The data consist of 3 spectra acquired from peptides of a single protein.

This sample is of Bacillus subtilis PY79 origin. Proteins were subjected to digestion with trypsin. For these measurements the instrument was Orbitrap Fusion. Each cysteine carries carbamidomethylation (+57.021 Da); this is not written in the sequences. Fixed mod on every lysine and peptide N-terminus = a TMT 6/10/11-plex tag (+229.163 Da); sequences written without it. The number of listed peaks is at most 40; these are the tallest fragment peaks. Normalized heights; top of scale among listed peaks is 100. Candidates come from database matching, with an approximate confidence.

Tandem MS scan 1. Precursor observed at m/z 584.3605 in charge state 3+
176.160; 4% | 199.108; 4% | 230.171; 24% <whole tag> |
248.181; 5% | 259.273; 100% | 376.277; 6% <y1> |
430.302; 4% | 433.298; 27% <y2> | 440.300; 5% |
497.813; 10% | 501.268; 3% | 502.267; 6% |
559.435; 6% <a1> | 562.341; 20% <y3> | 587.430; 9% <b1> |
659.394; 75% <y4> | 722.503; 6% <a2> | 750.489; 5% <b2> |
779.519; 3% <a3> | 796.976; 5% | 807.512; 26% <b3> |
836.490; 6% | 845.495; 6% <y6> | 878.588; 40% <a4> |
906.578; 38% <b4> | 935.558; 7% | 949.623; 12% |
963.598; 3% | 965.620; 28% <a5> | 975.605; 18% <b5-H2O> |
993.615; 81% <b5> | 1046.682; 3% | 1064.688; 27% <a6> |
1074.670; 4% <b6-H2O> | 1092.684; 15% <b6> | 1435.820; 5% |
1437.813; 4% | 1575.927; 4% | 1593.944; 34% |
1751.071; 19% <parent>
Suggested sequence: KYGVSVPEGK [0.99]

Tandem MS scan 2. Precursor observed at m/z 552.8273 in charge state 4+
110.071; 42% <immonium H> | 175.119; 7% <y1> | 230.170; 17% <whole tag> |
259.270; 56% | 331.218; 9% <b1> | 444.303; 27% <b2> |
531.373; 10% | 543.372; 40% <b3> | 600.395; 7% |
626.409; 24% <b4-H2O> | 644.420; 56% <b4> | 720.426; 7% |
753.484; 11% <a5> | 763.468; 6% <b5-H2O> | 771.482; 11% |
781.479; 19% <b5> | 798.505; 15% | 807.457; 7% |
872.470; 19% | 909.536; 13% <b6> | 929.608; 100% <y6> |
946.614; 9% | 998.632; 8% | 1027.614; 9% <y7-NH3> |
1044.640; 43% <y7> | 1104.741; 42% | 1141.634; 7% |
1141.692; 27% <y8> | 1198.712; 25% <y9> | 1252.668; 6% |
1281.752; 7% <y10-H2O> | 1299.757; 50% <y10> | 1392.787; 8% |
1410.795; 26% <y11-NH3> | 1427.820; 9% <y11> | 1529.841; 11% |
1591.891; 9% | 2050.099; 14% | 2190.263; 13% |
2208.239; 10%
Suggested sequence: TLVTHQTGPDGQVIKR [0.99]

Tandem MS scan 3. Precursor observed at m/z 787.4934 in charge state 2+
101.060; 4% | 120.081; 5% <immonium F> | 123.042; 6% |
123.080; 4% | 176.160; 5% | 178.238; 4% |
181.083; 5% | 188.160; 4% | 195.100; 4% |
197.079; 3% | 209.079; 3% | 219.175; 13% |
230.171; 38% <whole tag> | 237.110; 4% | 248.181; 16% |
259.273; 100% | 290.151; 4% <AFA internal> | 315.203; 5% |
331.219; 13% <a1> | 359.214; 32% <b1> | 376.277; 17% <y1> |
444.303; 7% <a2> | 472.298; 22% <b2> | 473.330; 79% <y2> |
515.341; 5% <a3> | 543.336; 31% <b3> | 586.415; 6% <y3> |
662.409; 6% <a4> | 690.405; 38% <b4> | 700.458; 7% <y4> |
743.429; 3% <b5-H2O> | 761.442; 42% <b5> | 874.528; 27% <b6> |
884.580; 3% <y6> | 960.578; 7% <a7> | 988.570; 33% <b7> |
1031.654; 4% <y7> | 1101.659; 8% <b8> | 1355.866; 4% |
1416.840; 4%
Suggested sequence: EIAFAINIPK [0.99]

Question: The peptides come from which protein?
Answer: Succinate--CoA ligase [ADP-forming] subunit beta (sucC, P80886).

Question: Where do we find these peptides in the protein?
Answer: KYGVSVPEGK (14-23), TLVTHQTGPDGQVIKR (80-95), EIAFAINIPK (162-171).

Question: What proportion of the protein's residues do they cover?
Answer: The protein has 385 residues and they cover 36 of them (9%).